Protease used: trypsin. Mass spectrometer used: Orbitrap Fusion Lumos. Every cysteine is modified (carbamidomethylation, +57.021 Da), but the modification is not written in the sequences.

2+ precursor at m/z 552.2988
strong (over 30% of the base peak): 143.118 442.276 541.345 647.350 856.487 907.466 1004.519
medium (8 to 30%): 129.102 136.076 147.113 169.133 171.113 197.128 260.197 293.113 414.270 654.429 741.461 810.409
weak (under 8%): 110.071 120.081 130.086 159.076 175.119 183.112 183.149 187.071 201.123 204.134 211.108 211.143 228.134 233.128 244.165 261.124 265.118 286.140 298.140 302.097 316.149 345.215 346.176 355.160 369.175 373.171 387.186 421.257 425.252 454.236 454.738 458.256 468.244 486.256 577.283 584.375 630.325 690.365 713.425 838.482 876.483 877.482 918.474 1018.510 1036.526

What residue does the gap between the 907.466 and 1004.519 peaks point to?
The observed gap, 97.053, agrees with the residue mass of proline (P), 97.053.

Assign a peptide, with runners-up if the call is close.
* VPPYPEVFR 99%

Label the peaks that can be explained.
120.08 = immonium F, 136.08 = immonium Y, 169.13 = a2, 175.12 = y1, 197.13 = b2, 421.26 = y3, 454.24 = y7(2+), 454.74 = y7(2+) iso1, 630.33 = y5-NH3, 647.35 = y5, 810.41 = y6, 907.47 = y7, 1004.52 = y8

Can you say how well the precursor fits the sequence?
Since the calculated m/z is 552.2978, the error works out to +1.7 ppm.